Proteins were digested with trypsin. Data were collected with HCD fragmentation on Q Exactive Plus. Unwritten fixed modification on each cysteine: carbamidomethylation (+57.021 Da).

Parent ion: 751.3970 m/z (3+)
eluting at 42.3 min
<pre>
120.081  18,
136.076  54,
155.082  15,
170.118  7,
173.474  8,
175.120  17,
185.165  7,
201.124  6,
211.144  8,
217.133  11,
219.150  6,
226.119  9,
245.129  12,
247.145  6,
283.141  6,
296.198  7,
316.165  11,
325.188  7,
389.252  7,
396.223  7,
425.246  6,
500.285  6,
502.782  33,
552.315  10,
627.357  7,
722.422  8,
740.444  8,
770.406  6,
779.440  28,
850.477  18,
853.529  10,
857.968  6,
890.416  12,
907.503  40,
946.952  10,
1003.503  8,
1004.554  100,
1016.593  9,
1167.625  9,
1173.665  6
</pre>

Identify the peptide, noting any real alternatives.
{"LSLAAAAGDPFAYPGAGGLYK(hib)R": "90%"}

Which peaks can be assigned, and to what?
imm. F (120.081) | imm. Y (136.076) | internal-PG (155.082) | y1 (175.120) | b2 (201.124) | internal-PF-CO (217.133) | internal-PGA (226.119) | internal-PF (245.129) | internal-PGAG (283.141) | b3-H2O (296.198) | internal-PFA (316.165) | y2 (389.252) | y9²⁺ (502.782) | y3 (552.315) | y5 (722.422) | b9 (770.406) | y6 (779.440) | y7 (850.477) | y8 (907.503) | y9 (1004.554) | y10 (1167.625)

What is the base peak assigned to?
Ion y9 is the peak at m/z 1004.554: the last 9 residues (PGAGGLYKR), charge 1+.

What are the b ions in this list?
b2 and b9.

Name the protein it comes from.
SRC kinase signaling inhibitor 1 (Srcin1, A0A571BG39), residues 409 to 430.

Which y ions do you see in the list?
y1, y2, y3, y5, y6, y7, y8, y9 and y10.